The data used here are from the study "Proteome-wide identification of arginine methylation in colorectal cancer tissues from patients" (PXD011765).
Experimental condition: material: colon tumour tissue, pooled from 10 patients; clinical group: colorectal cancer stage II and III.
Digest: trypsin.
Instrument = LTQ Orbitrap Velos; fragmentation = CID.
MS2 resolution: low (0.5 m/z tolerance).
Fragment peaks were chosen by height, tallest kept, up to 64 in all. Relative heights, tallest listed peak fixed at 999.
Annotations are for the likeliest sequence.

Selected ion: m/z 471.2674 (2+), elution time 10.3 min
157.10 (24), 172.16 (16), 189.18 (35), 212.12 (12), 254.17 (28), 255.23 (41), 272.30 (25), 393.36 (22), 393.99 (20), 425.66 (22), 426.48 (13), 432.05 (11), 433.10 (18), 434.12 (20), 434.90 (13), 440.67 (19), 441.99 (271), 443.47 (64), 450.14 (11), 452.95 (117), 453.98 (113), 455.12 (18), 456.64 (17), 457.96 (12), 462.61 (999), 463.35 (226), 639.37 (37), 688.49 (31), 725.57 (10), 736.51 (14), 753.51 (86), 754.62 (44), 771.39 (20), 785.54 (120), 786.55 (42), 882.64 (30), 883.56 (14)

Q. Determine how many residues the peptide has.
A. Length: 8 residues.

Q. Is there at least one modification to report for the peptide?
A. Yes, as follows: methylation on R8.

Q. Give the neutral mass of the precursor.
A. By the relation M = (m/z − 1.00728) × 2, M is 940.520 Da.

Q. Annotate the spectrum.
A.
| m/z | ion |
|---|---|
| 189.18 | y_1 |
| 254.17 | b_2 |
| 393.36 | y_7(2+) |
| 462.61 | precursor-H2O(2+) |
| 639.37 | b_6 |
| 688.49 | y_6 |
| 753.51 | b_7 |
| 754.62 | b_7+i |
| 785.54 | y_7 |
| 786.55 | y_7+i |

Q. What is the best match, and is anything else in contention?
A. RPAQSVNR[Methyl]
Assignment confidence: 98%
Other candidates: n/a

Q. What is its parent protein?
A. THO complex subunit 4 (ALYREF, Q86V81), residues 190 to 197.

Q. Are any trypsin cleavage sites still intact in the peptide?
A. No, none.

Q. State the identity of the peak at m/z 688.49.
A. At m/z 688.49: y_6, corresponding to the last 6 residues (AQSVNR), charge 1+.